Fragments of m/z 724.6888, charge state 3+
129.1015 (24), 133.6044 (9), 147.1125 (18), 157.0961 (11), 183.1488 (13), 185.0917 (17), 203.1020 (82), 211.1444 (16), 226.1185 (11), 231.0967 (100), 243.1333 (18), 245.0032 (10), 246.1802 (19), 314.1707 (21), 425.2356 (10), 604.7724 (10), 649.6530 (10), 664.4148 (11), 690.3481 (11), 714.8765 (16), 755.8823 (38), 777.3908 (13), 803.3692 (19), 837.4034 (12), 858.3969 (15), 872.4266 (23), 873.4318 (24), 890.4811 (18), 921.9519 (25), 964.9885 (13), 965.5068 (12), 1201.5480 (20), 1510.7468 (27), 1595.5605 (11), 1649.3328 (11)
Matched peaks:
- 147.1125: y1 +K
- 246.1802: y2 +V
- 1201.5480: y10
- 1510.7468: y13 +PLV
- 755.8823: y13++
- 921.9519: y17++
- 231.0967: b2 +TE
- 872.4266: b9
- 129.1015: y1-H2O
- 203.1020: a2
- 157.0961: int VG
- 183.1488: int PL-CO
- 211.1444: int PL
- 243.1333: int EI
- 425.2356: int PLVD
- 873.4318: b9 iso1
Plausible peptides:
- TEVGSSTPLVDEIM[Oxidation]QHADVK - 90%
Molecular formula: C91H150N24O35S
Calculated mass: 2171.0416 Da
Precursor error: +1.4 ppm
Matched intensity: 65%
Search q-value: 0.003
Protein match: WD_REPEATS_REGION domain-containing protein (npp-23, Q17872)
Protein's organism: Caenorhabditis elegans
Measured neutral mass: 2171.045 Da
Order not fixed by the main ion series: T1-E2, G4-T7, P8-L9, D11-D18

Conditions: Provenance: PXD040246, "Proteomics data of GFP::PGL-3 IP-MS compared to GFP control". Sample source (organism): Caenorhabditis elegans. The sample: material: embryos; treatment: heat stress (26 °C); extract: GFP-Trap immunoprecipitation. Protein digestion was performed with trypsin. For these measurements the instrument was Orbitrap Exploris 480 and fragmentation was done by HCD.